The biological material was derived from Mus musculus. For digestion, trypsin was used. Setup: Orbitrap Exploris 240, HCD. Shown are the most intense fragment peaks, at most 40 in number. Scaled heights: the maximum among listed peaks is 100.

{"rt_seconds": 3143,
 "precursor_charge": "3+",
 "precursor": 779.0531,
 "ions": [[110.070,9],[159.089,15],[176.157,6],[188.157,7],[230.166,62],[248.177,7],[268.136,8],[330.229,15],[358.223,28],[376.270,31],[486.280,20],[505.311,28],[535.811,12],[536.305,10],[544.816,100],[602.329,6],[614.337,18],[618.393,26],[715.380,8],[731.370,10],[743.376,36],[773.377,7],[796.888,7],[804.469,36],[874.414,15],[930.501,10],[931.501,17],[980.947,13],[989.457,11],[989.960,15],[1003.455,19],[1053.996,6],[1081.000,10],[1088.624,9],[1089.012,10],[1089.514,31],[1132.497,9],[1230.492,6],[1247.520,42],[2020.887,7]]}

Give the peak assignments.
y(1)+ = 376.27; y(2)+ = 505.31; y(3)+ = 618.39; y(4)+ = 804.47; y(6)+ = 1088.62; y(6)++ = 544.82; y(7)++ = 602.33; y(9)++ = 731.37; y(10)++ = 796.89; y(13)++ = 989.46; b(1)+ = 358.22; b(2)+ = 486.28; b(3)+ = 614.34; b(4)+ = 743.38; b(5)+ = 874.41; b(6)+ = 1003.46; b(7)+ = 1132.50; b(8)+ = 1247.52; y(6)-H2O++ = 535.81; y(6)-NH3++ = 536.31; y(13)-NH3++ = 980.95; b(8)-NH3+ = 1230.49; a(1)+ = 330.23; a(4)+ = 715.38; prec-NH3+++ = 773.38; W immonium = 159.09; whole tag = 230.17; y(13)++ isotope = 989.96

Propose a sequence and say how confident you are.
[+229.1629]-QQQEMEEDQRWLEK[+229.1629] (0.99)

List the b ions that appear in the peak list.
b1, b2, b3, b4, b5, b6, b7 and b8.

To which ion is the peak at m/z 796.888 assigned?
m/z 796.888, ion y(10)++, the last 10 residues (MEEDQRWLEK), charge 2+.

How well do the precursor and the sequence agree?
Against the calculated m/z of 779.0633, the error is -13.1 ppm.

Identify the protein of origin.
Focal adhesion kinase 1 (Ptk2, P34152), residues 815 to 828.